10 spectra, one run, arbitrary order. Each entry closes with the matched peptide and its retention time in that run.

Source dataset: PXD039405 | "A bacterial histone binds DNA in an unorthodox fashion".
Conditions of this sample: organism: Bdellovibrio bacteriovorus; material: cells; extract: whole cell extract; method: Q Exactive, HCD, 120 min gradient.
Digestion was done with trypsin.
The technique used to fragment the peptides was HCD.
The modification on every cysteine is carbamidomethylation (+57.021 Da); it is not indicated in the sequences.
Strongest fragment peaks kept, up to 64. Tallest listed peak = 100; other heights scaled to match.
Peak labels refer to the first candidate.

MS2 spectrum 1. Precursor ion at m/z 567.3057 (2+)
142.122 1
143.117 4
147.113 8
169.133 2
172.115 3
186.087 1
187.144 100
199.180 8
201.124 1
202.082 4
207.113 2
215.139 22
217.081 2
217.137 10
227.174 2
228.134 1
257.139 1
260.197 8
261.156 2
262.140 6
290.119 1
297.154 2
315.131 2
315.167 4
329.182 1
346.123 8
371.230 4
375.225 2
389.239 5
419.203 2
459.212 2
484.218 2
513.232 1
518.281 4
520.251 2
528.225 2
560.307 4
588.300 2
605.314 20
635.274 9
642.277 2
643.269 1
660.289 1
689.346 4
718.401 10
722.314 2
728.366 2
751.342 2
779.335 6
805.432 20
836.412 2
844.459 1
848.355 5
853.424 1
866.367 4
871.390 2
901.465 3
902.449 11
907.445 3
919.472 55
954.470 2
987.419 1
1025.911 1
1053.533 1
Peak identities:
147.11	y1 +K
260.20	y2 +L
389.24	y3 +E
518.28	y4 +E
605.31	y5 +S
718.40	y6 +L
805.43	y7 +S
919.47	y8 +N
215.14	b2 +TL
329.18	b3 +N
371.23	y3-H2O
901.47	y8-H2O
902.45	y8-NH3
187.14	a2
201.12	int SL
202.08	int NS
217.08	int SE
228.13	int LN
297.15	int LNS-H2O
315.17	int LNS
346.12	int SEE
Best hit: TLNSLSEELK
Confidence in the match: 99%
RT: 80.2 min

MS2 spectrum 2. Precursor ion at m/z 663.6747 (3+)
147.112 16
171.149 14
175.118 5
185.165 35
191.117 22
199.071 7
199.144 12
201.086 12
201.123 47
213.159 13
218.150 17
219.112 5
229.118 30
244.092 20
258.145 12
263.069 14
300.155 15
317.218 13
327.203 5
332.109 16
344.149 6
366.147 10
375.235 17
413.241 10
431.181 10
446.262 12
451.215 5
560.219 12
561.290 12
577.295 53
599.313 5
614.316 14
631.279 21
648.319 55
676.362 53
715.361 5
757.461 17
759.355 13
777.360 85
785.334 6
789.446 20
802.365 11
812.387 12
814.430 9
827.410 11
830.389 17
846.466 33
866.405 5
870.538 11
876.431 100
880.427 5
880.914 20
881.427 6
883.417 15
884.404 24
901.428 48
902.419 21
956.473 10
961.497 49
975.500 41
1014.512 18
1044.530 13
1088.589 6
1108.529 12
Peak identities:
147.11	y1 +K
218.15	y2 +A
317.22	y3 +V
446.26	y4 +E
561.29	y5 +D
648.32	y6 +S
777.36	y7 +E
876.43	y8 +V
975.50	y9 +V
1088.59	y10 +L
213.16	b2 +LV
327.20	b3 +N
614.32	b6 +ESA
830.39	b8 +SE
901.43	b9 +A
1014.51	b10 +L
201.12	y2-NH3
759.36	y7-H2O
715.36	y14-NH3^2
880.43	y17-NH3^2
812.39	b8-H2O
883.42	b9-H2O
884.40	b9-NH3
185.17	a2
171.15	int VV-CO
199.14	int VV
201.09	int EA
229.12	int VE
244.09	int NE
300.16	int EVA
332.11	int ESD
413.24	int EALV
Best hit: LVNESASEALVVESDEVAK
Confidence in the match: 99%
RT: 103.7 min

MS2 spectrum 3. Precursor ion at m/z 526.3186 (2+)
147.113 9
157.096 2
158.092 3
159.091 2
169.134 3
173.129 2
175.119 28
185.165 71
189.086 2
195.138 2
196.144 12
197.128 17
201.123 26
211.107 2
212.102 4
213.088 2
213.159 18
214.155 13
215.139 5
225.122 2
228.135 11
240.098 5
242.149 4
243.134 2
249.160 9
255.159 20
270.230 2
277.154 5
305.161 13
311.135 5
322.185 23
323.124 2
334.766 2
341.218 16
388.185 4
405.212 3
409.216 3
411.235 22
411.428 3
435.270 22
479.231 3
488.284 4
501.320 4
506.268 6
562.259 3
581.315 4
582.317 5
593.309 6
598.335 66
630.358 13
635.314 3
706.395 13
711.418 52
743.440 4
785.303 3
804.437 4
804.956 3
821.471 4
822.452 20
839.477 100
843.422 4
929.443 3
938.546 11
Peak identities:
175.12	y1 +R
322.19	y2 +F
435.27	y3 +L
598.34	y4 +Y
711.42	y5 +I
839.48	y6 +Q
938.55	y7 +V
213.16	b2 +LV
341.22	b3 +Q
158.09	y1-NH3
305.16	y2-NH3
822.45	y6-NH3
185.17	a2
214.16	int QI-CO
228.14	int VQ
242.15	int QI
249.16	int IY-CO
277.15	int IY
405.21	int QIY
Best hit: LVQIYLFR
Confidence in the match: 99%
RT: 121.5 min

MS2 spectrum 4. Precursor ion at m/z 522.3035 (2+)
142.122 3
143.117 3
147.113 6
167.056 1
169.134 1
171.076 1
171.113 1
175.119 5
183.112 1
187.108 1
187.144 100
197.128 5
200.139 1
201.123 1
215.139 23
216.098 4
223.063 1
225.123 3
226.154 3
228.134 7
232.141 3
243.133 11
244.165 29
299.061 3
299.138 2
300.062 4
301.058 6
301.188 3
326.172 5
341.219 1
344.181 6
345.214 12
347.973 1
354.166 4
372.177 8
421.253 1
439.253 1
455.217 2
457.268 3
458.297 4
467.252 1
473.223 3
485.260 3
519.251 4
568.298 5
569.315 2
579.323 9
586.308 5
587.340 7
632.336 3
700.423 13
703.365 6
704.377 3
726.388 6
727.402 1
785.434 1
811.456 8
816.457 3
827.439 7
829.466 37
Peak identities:
147.11	y1 +K
244.17	y2 +P
345.21	y3 +T
458.30	y4 +I
587.34	y5 +E
700.42	y6 +L
829.47	y7 +E
215.14	b2 +TI
344.18	b3 +E
457.27	b4 +L
586.31	b5 +E
226.15	y2-H2O
811.46	y7-H2O
197.13	b2-H2O
326.17	b3-H2O
439.25	b4-H2O
568.30	b5-H2O
187.14	a2
225.12	int IE-H2O
243.13	int IE
354.17	int ELE-H2O
372.18	int ELE
485.26	int IELE
Best hit: TIELEITPK
Confidence in the match: 99%
Another precursor seems to contribute: TNTFSAVFR, 2+, precursor 521.77. Ions: y1 175.12, b2 216.10, y3 421.25, y5 579.32, y6 726.39, y7 827.44
RT: 89.6 min

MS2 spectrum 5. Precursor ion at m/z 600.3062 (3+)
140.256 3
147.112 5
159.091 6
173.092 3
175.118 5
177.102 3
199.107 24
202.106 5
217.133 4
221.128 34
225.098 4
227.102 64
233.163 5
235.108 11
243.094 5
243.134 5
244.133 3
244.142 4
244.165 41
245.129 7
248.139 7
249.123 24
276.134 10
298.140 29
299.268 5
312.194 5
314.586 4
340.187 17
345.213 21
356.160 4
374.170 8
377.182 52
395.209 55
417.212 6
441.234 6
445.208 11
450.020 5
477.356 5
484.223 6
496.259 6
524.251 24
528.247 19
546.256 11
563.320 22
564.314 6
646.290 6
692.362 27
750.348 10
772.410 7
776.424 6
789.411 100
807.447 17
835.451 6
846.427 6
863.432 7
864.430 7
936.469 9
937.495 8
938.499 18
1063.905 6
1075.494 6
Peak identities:
147.11	y1 +K
244.17	y2 +P
345.21	y3 +T
563.32	y5 +AF
692.36	y6 +E
789.41	y7 +P
395.21	y7^2
936.47	y8 +F
249.12	b2 +TF
377.18	b3 +Q
524.25	b4 +F
750.35	b6 +PE
863.43	b7 +I
221.13	a2
496.26	a4
199.11	int TP
217.13	int FP-CO
227.10	int PE
243.13	int EI
245.13	int FP
248.14	int FQ-CO
276.13	int FQ
298.14	int PEA
340.19	int PEI
356.16	int FPE-H2O
374.17	int FPE
417.21	int AFTP
445.21	int FPEA
546.26	int PEAFT
864.43	b7 M+1
Best hit: TFQFPEIFPEAFTPK
Confidence in the match: 99%
RT: 136.4 min

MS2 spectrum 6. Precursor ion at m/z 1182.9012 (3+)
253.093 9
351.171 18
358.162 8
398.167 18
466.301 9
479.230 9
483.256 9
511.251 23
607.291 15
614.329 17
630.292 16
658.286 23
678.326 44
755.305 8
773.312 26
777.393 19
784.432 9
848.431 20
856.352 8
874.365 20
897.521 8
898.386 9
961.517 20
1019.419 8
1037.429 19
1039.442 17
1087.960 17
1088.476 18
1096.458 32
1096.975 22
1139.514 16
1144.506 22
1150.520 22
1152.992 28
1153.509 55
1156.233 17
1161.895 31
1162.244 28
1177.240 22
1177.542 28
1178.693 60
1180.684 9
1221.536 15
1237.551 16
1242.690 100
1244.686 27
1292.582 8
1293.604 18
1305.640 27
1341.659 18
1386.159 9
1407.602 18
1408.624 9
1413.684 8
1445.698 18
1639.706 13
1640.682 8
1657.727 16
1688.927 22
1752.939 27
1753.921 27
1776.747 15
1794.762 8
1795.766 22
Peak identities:
351.17	y3 +M(+15.99)GK
479.23	y4 +Q
607.29	y5 +Q
678.33	y6 +A
777.39	y7 +V
848.43	y8 +A
961.52	y9 +L
1242.69	y12 +PAI
1752.94	y17
358.16	b3 +ELD
658.29	b5 +YH
773.31	b6 +D
874.37	b7 +T
1037.43	b8 +Y
1150.52	b9 +L
1221.54	b10 +A
1292.58	b11 +A
1407.60	b12 +D
1794.76	b15 +YSH
1039.44	b18^2 +PAD
1096.46	b19^2 +N
1293.60	b23^2
614.33	y6-CH4SO
784.43	y8-CH4SO
897.52	y9-CH4SO
1178.69	y12-CH4SO
1688.93	y17-CH4SO
755.31	b6-H2O
856.35	b7-H2O
1019.42	b8-H2O
1639.71	b14-H2O
1776.75	b15-H2O
1087.96	b19-NH3^2
1144.51	b20-NH3^2
630.29	a5
1177.24	precursor-NH3^3
253.09	int HD
398.17	int PADN
466.30	int PAILA
511.25	int PADNI
Best hit: ELDYHDTYLAADYSHPADNIPAILAVAQQM(+15.99)GK
Confidence in the match: 99%
RT: 126.2 min

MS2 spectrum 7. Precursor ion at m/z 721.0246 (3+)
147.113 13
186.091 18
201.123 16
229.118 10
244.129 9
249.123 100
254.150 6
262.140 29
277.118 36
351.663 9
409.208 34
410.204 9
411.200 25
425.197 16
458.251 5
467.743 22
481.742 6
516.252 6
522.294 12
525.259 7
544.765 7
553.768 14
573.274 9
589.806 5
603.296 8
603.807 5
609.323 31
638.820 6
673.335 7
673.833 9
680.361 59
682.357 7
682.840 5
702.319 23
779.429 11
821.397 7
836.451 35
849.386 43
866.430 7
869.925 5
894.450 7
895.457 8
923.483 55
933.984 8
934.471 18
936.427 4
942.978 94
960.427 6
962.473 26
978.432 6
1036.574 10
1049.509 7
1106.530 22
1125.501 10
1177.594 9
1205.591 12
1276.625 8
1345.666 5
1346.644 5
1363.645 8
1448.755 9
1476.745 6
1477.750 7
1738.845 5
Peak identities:
147.11	y1 +K
262.14	y2 +D
409.21	y3 +F
522.29	y4 +L
609.32	y5 +S
680.36	y6 +A
779.43	y7 +V
836.45	y8 +G
923.48	y9 +S
1036.57	y10 +L
894.45	y16^2
942.98	y17^2 +P
277.12	b2 +FE
849.39	b7
425.20	b7^2
978.43	b8 +E
1125.50	b9 +F
244.13	y2-H2O
934.47	y17-NH3^2
960.43	b8-H2O
249.12	a2
821.40	a7
201.12	int LS
458.25	int PGFR
573.27	int PGFRD
702.32	int PGFRDE
Best hit: FEPGFRDEFLSGVASLFDK
Confidence in the match: 99%
RT: 134.8 min

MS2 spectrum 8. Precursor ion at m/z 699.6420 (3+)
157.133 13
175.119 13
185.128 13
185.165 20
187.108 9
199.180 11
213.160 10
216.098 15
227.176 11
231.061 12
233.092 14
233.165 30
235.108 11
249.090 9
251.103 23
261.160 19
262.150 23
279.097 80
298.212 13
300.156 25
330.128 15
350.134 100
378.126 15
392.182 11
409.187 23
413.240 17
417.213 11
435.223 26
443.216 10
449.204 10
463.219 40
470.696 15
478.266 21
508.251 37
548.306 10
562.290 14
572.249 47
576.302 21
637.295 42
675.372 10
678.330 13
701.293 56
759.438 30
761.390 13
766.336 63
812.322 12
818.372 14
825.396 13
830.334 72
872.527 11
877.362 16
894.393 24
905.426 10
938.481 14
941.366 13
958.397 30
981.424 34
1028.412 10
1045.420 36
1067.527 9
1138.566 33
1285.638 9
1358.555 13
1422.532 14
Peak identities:
175.12	y1 +R
262.15	y2 +S
409.19	y3 +M(+15.99)
572.25	y4 +Y
701.29	y5 +E
830.33	y6 +E
958.40	y7 +Q
1045.42	y8 +S
279.10	b2 +YD
350.13	b3 +A
463.22	b4 +I
576.30	b5 +L
675.37	b6 +V
905.43	b8 +DD
508.25	y4-CH4SO
637.30	y5-CH4SO
766.34	y6-CH4SO
812.32	y6-H2O
894.39	y7-CH4SO
941.37	y7-NH3
470.70	y7-H2O^2
981.42	y8-CH4SO
1358.56	y11-CH4SO
251.10	a2
435.22	a4
548.31	a5
157.13	int AI-CO
185.13	int AI
185.17	int LV-CO
199.18	int IL-CO
213.16	int LV
216.10	int SQ
227.18	int IL
231.06	int DD
235.11	int FS
298.21	int AIL
300.16	int DAI
330.13	int VDD
378.13	int DDF
413.24	int DAIL
443.22	int LVDD
Best hit: YDAILVDDFSQEEYM(+15.99)SR
Confidence in the match: 99%
RT: 124.0 min

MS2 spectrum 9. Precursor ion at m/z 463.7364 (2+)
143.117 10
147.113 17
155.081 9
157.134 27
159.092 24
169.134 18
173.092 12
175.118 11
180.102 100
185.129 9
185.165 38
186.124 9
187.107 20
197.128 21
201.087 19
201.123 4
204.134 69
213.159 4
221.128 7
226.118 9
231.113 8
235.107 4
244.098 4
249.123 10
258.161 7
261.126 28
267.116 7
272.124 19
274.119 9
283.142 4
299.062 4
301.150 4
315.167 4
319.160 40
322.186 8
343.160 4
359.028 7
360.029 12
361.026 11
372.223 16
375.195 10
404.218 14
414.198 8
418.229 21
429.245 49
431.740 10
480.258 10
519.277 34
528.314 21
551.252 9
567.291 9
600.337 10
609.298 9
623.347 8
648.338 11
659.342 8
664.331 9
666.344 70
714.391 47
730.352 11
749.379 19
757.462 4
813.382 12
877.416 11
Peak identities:
147.11	y1 +K
204.13	y2 +G
319.16	y3 +D
418.23	y4 +V
519.28	y5 +T
666.34	y6 +F
813.38	y7 +M(+15.99)
261.13	b2 +LM(+15.99)
186.12	y2-H2O
187.11	y2-NH3
301.15	y3-H2O
648.34	y6-H2O
749.38	y7-CH4SO
197.13	b2-CH4SO
659.34	b6-CH4SO
431.74	precursor-CH4SO^2
272.12	int VDG
Best hit: LM(+15.99)FTVDGK
Confidence in the match: 99%
RT: 76.5 min

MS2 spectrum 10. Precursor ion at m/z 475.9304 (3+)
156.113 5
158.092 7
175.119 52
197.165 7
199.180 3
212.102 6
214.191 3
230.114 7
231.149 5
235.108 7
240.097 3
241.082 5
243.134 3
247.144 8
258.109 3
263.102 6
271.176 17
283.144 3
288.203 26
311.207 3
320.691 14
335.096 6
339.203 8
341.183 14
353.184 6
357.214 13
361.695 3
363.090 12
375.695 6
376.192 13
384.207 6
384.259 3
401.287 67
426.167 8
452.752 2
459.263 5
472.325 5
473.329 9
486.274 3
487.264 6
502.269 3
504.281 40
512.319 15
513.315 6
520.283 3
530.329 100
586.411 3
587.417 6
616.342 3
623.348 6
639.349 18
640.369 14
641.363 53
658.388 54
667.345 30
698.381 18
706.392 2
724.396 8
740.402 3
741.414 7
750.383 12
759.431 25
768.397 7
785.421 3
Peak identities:
175.12	y1 +R
288.20	y2 +L
401.29	y3 +L
530.33	y4 +E
658.39	y5 +Q
759.43	y6 +T
357.21	b3 +KLD
504.28	b4 +F
667.35	b5 +Y
768.40	b6 +T
158.09	y1-NH3
271.18	y2-NH3
384.26	y3-NH3
512.32	y4-H2O
641.36	y5-NH3
320.69	y5-H2O^2
452.75	y7-H2O^2
339.20	b3-H2O
486.27	b4-H2O
750.38	b6-H2O
375.70	b6-H2O^2
214.19	a2
639.35	a5
740.40	a6
212.10	int TQ-H2O
230.11	int TQ
235.11	int DF-CO
240.10	int QE-H2O
243.13	int EL
258.11	int QE
263.10	int DF
426.17	int DFY
Best hit: KLDFYTQELLR
Confidence in the match: 99%
RT: 102.4 min